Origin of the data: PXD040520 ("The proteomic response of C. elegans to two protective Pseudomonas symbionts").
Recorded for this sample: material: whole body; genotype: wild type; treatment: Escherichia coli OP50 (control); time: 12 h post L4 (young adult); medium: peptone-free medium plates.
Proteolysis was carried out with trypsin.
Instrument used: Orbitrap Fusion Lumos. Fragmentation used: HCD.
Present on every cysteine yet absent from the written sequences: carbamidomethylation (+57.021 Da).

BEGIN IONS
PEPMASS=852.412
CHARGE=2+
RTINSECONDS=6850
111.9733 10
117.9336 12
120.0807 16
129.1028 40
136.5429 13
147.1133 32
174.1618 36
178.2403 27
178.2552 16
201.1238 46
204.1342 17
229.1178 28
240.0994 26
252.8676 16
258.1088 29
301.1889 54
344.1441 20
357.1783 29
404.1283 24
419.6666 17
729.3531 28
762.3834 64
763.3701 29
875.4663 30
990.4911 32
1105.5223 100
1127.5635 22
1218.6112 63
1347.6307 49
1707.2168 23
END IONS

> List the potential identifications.
VEQELN(deam)DICQDVLK (confident)

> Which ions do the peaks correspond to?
{"y1": 147.1133, "y6": 762.3834, "y7": 875.4663, "y8": 990.4911, "y9": 1105.5223, "y10": 1218.6112, "b2": 229.1178, "b3": 357.1783, "y1-H2O": 129.1028, "y12-H2O^2": 729.3531, "a2": 201.1238, "EQ-H2O internal": 240.0994, "EQ internal": 258.1088, "LN(deam)D internal": 344.1441}

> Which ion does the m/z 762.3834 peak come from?
m/z 762.3834 is due to y6, that is, the last 6 residues (CQDVLK), charge 1+.